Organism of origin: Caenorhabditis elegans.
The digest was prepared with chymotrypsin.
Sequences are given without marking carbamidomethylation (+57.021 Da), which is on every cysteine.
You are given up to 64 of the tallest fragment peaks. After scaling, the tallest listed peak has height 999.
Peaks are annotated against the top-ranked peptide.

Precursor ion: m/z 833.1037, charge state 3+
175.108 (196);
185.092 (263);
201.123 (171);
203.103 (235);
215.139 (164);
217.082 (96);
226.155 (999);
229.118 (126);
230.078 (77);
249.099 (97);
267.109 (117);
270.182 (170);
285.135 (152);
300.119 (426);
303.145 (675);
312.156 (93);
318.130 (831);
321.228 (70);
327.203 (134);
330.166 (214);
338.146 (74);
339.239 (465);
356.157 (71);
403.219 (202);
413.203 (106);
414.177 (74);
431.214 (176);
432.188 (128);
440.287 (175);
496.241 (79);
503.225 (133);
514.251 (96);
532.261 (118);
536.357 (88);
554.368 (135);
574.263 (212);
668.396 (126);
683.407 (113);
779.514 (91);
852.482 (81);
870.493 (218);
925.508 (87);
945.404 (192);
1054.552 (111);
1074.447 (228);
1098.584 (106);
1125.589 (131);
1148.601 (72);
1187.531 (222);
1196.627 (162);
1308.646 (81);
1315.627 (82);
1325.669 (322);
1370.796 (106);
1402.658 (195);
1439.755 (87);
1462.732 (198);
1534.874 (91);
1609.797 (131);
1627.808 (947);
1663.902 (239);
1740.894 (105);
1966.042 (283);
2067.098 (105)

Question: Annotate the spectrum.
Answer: 226.155 = int PK, 1627.808 = y14, 318.130 = b3, 303.145 = y2, 339.239 = int PKI, 300.119 = b3-H2O, 1966.042 = y17, 185.092 = b2-H2O, 203.103 = b2, 1074.447 = y9, 1187.531 = y10, 870.493 = b8, 330.166 = int TDL, 574.263 = y5, 403.219 = a4, 175.108 = a2, 1402.658 = y12, 945.404 = y8, 431.214 = b4, 440.287 = int LTPK, 201.123 = int DL-CO, 215.139 = int LT, 285.135 = y2-H2O, 554.368 = int PKSKL, 327.203 = int TPK, 503.225 = y4, 1609.797 = y14-H2O, 432.188 = y3, 229.118 = int DL, 532.261 = b5, 267.109 = int EH, 683.407 = int PKSKLE, 413.203 = b4-H2O, 2067.098 = y18, 1740.894 = y15, 249.099 = int EH-H2O, 217.082 = int TD, 514.251 = b5-H2O, 312.156 = int TDL-H2O, 1534.874 = b14-H2O, 1315.627 = y11, 852.482 = b8-H2O, 414.177 = y3-H2O, 338.146 = int AEH

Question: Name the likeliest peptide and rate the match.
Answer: TTDLTPKIPKSKLENQEAAEHF - secure

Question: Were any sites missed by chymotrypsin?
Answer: 2, namely after L4 and L13.

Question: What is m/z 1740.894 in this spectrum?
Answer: You are looking at y15 at m/z 1740.894, which corresponds to the last 15 residues (IPKSKLENQEAAEHF), charge 1+.

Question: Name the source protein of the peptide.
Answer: Ribosome biogenesis protein NOP53 (Y39B6A.33, Q9NEU5), residues 138 to 159.